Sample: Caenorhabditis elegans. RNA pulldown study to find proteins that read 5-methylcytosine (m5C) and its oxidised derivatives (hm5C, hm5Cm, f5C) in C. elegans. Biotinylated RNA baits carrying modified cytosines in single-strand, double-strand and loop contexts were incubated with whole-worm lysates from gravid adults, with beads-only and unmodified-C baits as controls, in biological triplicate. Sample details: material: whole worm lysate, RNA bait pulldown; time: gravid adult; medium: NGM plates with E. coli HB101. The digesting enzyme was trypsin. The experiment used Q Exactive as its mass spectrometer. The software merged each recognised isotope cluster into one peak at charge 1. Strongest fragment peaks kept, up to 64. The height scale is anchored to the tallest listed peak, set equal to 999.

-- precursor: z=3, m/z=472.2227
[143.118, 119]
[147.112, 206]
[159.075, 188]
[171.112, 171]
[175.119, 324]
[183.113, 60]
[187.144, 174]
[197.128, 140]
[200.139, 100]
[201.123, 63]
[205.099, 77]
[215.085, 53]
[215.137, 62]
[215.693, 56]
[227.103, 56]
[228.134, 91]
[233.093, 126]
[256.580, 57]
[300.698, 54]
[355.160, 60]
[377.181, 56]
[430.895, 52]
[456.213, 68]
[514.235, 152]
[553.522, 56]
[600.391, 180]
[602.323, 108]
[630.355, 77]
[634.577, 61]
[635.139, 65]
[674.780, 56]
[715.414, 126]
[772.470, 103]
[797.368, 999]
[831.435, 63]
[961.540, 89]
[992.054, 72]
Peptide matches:
1. GTMTLNPWHSDR [very strong]
PTMs: none | Molecular formula: C60H91N19O19S | Calculated mass: 1413.6459 Da | Error: +0.2 ppm | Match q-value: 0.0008 | Species: Caenorhabditis elegans | Measured neutral mass: 1413.646 Da | Order not shown by the fragments: G1-T2, M3-L5, P7-W8, S10-D11
Assignments:
| m/z | ion |
|---|---|
| 175.119 | y_1 |
| 377.181 | y_3 |
| 514.235 | y_4 |
| 797.368 | y_6 |
| 456.213 | y_7²⁺ |
| 159.075 | b_2 |